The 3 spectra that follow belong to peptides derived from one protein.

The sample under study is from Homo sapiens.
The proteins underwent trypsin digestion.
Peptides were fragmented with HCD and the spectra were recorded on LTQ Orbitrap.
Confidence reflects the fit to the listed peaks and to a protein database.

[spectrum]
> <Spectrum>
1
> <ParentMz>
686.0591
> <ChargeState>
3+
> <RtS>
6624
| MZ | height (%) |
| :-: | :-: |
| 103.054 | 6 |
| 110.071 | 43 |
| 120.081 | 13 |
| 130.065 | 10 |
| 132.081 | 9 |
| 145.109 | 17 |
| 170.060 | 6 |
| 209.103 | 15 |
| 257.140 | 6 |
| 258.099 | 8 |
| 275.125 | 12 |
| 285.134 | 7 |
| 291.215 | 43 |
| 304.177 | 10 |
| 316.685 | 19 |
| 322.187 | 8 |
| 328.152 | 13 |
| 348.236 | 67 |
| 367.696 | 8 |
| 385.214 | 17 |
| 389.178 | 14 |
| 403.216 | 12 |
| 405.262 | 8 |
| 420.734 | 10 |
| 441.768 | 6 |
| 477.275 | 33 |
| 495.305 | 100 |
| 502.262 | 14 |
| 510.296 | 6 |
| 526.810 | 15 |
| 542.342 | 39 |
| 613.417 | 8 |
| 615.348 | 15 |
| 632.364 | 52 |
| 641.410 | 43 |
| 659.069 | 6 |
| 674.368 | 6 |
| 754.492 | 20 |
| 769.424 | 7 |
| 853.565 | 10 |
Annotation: y1 +K(itraq4) at 291.215 | y2 +G at 348.236 | y3 +F at 495.305 | y4 +H at 632.364 | y4^2 at 316.685 | y5 +H at 769.424 | y5^2 at 385.214 | y6^2 +A at 420.734 | y7^2 +L at 477.275 | y8^2 +V at 526.810 | b4 at 542.342 | b5 +V at 641.410 | b6 +L at 754.492 | b7 +V at 853.565 | a5 at 613.417 | internal-AH at 209.103 | internal-HF-CO at 257.140 | internal-HH at 275.125 | internal-HF at 285.134 | internal-LAH at 322.187 | Imm-H at 110.071 | Imm-F at 120.081 | whole tag at 145.109
Matches: {"(itraq4)-LLGNVLVC(triox)VLAHHFGK(itraq4)": 0.90}

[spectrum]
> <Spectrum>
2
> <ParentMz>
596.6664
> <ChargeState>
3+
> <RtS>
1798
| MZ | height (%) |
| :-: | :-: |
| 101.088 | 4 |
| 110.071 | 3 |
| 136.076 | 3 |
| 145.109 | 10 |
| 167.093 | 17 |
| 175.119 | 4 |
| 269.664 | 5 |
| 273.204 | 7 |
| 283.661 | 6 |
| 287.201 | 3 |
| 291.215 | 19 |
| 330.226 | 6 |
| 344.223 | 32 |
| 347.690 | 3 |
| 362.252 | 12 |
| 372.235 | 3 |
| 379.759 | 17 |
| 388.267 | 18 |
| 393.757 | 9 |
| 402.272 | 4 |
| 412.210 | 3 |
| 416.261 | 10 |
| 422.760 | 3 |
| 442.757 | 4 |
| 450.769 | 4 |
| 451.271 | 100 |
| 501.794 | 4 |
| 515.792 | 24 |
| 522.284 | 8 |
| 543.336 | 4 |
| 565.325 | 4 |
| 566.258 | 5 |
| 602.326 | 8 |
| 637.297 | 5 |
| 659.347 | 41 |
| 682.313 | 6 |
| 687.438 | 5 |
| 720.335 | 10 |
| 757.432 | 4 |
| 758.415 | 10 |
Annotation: y1 +R at 175.119 | y4 +ALG at 416.261 | y6 +GE at 602.326 | y7 +G at 659.347 | y8 +V at 758.415 | b3^2 +(itraq4)-GK(itraq4)V at 287.201 | b4 +N at 687.438 | b4^2 at 344.223 | b5^2 +V at 393.757 | b6^2 +D at 451.271 | b7^2 +E at 515.792 | b8^2 +V at 565.325 | b6-NH3^2 at 442.757 | whole tag at 145.109
Matches: {"(itraq4)-GK(itraq4)VNVDEVGGEALGR": 0.99}

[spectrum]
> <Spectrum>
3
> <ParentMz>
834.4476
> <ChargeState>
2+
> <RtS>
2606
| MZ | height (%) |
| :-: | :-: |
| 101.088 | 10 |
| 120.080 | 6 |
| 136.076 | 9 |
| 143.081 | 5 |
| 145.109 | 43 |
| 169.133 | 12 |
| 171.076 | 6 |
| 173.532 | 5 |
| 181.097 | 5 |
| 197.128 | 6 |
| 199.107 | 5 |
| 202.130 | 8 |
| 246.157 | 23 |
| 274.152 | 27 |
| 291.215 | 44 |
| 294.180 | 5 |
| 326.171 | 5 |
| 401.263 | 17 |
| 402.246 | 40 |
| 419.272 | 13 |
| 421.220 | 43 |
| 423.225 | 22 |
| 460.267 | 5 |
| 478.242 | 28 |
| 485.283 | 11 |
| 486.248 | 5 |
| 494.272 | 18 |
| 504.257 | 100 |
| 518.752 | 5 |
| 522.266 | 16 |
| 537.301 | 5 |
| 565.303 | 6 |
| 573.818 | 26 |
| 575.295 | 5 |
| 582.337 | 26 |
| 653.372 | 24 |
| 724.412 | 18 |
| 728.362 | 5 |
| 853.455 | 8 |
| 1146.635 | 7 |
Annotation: y1 +K(itraq4) at 291.215 | y2 +Q at 419.272 | y3 +Y at 582.337 | y4 +A at 653.372 | y5 +A at 724.412 | y6 +Q(deam) at 853.455 | y9 +PPV at 1146.635 | y9^2 at 573.818 | b1 +(itraq4)-E at 274.152 | b2 +F at 421.220 | b3 +T at 522.266 | y2-H2O at 401.263 | y2-NH3 at 402.246 | b3-H2O at 504.257 | a1 at 246.157 | a3 at 494.272 | internal-AA at 143.081 | internal-PV-CO at 169.133 | internal-TP-H2O at 181.097 | internal-PV at 197.128 | internal-TP at 199.107 | internal-PPV at 294.180 | internal-PVQ(deam) at 326.171 | internal-PPVQ(deam) at 423.225 | Imm-F at 120.080 | Imm-Y at 136.076 | whole tag at 145.109
Matches: {"(itraq4)-EFTPPVQ(deam)AAYQK(itraq4)": 0.99}

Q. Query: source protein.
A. Hemoglobin subunit beta (HBB, P68871).

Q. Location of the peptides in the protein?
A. GKVNVDEVGGEALGR (17-31), LLGNVLVCVLAHHFGK (106-121), EFTPPVQAAYQK (122-133).

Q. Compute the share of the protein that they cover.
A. Coverage: 43 of 147 residues, 29%.